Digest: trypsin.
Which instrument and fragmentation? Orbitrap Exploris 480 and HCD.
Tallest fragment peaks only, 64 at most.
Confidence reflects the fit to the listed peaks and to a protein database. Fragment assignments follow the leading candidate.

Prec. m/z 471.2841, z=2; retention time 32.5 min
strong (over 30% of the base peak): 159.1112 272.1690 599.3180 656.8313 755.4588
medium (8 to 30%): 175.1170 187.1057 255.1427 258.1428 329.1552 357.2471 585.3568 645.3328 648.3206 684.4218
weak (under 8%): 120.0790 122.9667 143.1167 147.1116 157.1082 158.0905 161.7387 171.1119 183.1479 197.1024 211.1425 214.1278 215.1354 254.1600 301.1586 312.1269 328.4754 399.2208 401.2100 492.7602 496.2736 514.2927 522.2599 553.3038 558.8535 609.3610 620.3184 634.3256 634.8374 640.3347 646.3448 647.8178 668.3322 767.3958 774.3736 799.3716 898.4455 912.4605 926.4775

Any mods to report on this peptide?
No, there is none to report.

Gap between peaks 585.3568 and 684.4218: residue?
Peak-to-peak difference 99.0650; matches valine (V), residue mass 99.0684.

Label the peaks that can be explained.
a2 (159.1112) | y7 (755.4588) | y3 (357.2471) | b2 (187.1057) | b3 (258.1428) | y5 (585.3568) | y6 (684.4218) | y1 (147.1116) | int(AVLD) (399.2208)

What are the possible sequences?
SVAVLDPLK [90%]

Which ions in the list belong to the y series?
y1, y3, y5, y6 and y7.

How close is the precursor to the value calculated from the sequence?
theoretical_mz=471.2869; error=-6.0 ppm.